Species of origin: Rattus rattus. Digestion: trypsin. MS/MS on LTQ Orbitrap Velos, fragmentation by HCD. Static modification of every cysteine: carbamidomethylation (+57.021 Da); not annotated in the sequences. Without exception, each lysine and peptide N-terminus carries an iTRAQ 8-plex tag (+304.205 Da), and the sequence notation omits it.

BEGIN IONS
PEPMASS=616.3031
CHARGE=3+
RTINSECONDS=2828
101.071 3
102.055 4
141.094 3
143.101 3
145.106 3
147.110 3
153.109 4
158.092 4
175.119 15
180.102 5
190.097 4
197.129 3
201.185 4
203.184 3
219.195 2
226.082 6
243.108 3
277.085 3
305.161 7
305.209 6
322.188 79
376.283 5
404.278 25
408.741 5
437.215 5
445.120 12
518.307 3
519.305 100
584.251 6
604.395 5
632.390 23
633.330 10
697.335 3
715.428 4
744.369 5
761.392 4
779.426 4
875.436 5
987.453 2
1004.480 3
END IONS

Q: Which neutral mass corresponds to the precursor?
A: It is 1845.887 Da, since (m/z − 1.00728) × 3 gives that value.

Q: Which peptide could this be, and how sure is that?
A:
1) VDIM(+15.99)ENQIM(+15.99)DFR | secure, 99%

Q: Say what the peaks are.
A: 175.12 y1; 322.19 y2; 437.22 y3; 584.25 y4; 697.34 y5; 404.28 b1; 519.31 b2; 632.39 b3; 779.43 b4; 158.09 y1-NH3; 305.16 y2-NH3; 633.33 y5-CH4SO; 761.39 y6-CH4SO; 875.44 y7-CH4SO; 1004.48 y8-CH4SO; 715.43 b4-CH4SO; 376.28 a1; 604.40 a3; 243.11 int NQ; 277.09 int M(+15.99)E; 101.07 imm Q; 102.06 imm E; 305.21 tag ion

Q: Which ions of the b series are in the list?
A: b1, b2, b3 and b4.